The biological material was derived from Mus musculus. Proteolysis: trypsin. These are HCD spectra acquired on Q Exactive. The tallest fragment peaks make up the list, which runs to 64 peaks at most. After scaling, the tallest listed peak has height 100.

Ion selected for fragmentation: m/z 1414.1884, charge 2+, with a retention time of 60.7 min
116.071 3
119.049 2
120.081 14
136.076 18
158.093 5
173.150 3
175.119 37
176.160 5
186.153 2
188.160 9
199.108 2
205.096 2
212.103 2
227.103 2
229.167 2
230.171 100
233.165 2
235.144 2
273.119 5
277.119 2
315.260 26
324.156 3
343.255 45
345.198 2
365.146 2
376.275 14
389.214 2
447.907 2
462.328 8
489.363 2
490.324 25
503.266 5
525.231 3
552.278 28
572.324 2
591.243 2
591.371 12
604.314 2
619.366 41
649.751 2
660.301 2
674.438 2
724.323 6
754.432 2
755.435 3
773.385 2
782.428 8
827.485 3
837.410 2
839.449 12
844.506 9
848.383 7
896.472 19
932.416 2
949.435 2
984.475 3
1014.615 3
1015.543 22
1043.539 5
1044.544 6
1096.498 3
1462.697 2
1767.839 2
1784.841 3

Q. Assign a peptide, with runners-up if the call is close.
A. (+229.16)-LFEYGGFPPESNYLFLGDYVDR (very likely, 90%)

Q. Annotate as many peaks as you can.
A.
| m/z | ion |
|---|---|
| 120.08 | imm. F |
| 136.08 | imm. Y |
| 158.09 | y1-NH3 |
| 175.12 | y1 |
| 199.11 | internal PE-CO |
| 205.10 | internal GF |
| 227.10 | internal PE |
| 230.17 | cleaved tag |
| 273.12 | y2-NH3 |
| 277.12 | internal FE |
| 315.26 | a1 |
| 324.16 | internal PPE |
| 343.26 | b1 |
| 365.15 | internal SNY |
| 389.21 | y3 |
| 462.33 | a2 |
| 490.32 | b2 |
| 525.23 | internal PPESN |
| 552.28 | y4 |
| 591.24 | internal PESNY |
| 591.37 | a3 |
| 619.37 | b3 |
| 724.32 | y6 |
| 754.43 | a4 |
| 782.43 | b4 |
| 837.41 | y7 |
| 839.45 | b5 |
| 896.47 | b6 |
| 984.48 | y8 |
| 1015.54 | a7 |
| 1043.54 | b7 |
| 1044.54 | b7 isotope |
| 1096.50 | y19-NH3++ |
| 1784.84 | y15 |